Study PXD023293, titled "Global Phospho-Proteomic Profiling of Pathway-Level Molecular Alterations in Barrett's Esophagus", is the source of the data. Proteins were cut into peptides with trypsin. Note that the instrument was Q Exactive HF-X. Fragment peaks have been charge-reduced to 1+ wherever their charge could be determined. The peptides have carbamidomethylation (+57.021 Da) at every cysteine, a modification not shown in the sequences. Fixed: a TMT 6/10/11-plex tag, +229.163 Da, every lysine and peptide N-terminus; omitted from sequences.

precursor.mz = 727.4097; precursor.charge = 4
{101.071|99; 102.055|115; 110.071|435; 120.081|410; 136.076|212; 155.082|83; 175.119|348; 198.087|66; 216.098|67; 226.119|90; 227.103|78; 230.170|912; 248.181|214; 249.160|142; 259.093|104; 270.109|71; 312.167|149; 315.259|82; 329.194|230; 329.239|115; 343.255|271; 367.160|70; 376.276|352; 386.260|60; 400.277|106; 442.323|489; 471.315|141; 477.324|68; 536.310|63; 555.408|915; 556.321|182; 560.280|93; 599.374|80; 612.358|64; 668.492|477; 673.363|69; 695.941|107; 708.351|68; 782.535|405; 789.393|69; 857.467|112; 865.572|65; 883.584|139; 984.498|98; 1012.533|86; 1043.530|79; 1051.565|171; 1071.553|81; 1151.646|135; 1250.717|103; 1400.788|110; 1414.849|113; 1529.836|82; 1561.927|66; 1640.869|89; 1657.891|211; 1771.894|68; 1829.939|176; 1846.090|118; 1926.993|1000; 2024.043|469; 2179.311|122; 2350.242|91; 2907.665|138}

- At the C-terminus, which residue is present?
  Arginine, R.

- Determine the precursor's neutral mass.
  It is 2905.610 Da, since (m/z − 1.00728) × 4 gives that value.

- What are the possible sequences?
  LVLINTPPGDQEKGEMGLGAVPGR
Confidence: 0.99

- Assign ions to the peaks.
  imm. Q = 101.071; imm. E = 102.055; internal-PG = 155.082; y1 = 175.119; internal-NT-H2O = 198.087; internal-NT = 216.098; tag ion = 230.170; internal-PGD = 270.109; y3-NH3 = 312.167; a1 = 315.259; y3 = 329.194; b1 = 343.255; internal-PPGD = 367.160; b2 = 442.323; b3 = 555.408; y6 = 556.321; b4 = 668.492; b5 = 782.535; y9 = 857.467; b6-H2O = 865.572; b6 = 883.584; y18^2 = 1012.533; y11 = 1043.530; y12 = 1400.788; y13 = 1529.836; y14-NH3 = 1640.869; y14 = 1657.891; y16 = 1829.939; b13-H2O = 1846.090; y17 = 1926.993; y18 = 2024.043

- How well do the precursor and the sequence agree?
  We calculate m/z 727.4098, so the error is -0.1 ppm.

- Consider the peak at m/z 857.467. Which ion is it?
  mz=857.467; ion=y9; description=the last 9 residues (MGLGAVPGR), charge 1+